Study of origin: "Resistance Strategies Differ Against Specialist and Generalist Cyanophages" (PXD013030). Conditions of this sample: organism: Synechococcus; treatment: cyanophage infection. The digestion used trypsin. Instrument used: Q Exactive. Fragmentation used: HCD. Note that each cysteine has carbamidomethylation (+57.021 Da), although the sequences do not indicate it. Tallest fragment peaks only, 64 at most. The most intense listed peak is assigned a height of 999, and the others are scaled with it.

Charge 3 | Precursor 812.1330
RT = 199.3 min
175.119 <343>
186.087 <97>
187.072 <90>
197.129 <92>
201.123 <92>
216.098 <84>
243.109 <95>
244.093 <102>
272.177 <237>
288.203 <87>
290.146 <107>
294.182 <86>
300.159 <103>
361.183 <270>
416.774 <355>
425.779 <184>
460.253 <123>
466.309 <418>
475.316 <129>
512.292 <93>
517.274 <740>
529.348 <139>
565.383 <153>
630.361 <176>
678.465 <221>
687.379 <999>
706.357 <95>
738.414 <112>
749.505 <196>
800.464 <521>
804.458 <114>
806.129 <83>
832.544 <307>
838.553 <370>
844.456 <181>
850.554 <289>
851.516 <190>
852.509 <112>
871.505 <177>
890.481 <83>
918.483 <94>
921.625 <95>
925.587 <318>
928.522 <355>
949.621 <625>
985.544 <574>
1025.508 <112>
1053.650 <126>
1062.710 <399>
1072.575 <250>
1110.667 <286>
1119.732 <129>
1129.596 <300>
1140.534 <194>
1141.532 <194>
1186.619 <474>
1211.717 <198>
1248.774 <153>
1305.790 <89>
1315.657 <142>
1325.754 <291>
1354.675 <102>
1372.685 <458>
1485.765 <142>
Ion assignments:
y1	175.119
internal GGA	186.087
internal GE	187.072
internal VP	197.129
internal TV	201.123
internal GEG	244.093
y2	290.146
internal IGE	300.159
y3	361.183
b8-H2O^2	416.774
b8^2	425.779
y4	460.253
b4	466.309
b9^2	475.316
y5	517.274
b5	565.383
y6	630.361
b6	678.465
y7	687.379
b7	749.505
y8	800.464
prec-H2O^3	806.129
b8-H2O	832.544
b8	850.554
y9	871.505
a9	921.625
y10	928.522
b9	949.621
y11	985.544
b10	1062.710
y12	1072.575
b11	1119.732
y13	1129.596
y14	1186.619
b12	1248.774
b13	1305.790
y15	1315.657
y16-H2O	1354.675
y16	1372.685
y17	1485.765
First choice: LRVPVIATVIGEGGSGGALGIGVADR
Posterior probability: 99%
Calculated mass: 2433.3704 Da; Mass error: +2.8 ppm; Neutral mass: 2433.377 Da